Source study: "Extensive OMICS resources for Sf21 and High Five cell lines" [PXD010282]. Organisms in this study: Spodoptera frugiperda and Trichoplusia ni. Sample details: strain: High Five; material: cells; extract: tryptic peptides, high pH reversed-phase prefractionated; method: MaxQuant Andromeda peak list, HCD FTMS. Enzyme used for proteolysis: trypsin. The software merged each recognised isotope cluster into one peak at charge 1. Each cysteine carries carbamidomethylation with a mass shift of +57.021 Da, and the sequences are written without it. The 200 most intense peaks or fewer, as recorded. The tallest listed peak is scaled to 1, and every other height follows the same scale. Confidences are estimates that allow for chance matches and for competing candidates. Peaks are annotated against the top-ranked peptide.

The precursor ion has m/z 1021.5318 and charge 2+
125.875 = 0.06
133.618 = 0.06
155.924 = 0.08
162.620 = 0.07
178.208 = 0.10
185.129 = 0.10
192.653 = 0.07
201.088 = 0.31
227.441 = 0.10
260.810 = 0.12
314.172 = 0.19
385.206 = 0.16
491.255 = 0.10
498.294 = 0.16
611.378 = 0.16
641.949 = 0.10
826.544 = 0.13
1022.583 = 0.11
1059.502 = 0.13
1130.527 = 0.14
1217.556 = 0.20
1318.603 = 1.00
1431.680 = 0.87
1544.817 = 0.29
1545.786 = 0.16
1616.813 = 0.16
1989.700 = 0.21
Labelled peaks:
491.255: y4
1059.502: y8
1130.527: y9
1217.556: y10
1318.603: y11
1431.680: y12
201.088: b2
314.172: b3
498.294: b5
611.378: b6
185.129: int. AL
Rank 1: EALLALLTSANQYYSTQR
Estimated probability: 98%
Other candidates: none close
Matched intensity: 63%
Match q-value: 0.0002
Observed mass: 2041.049 Da
Order taken from the database: E1-A2, L4-A5, N11-Y14, S15-R18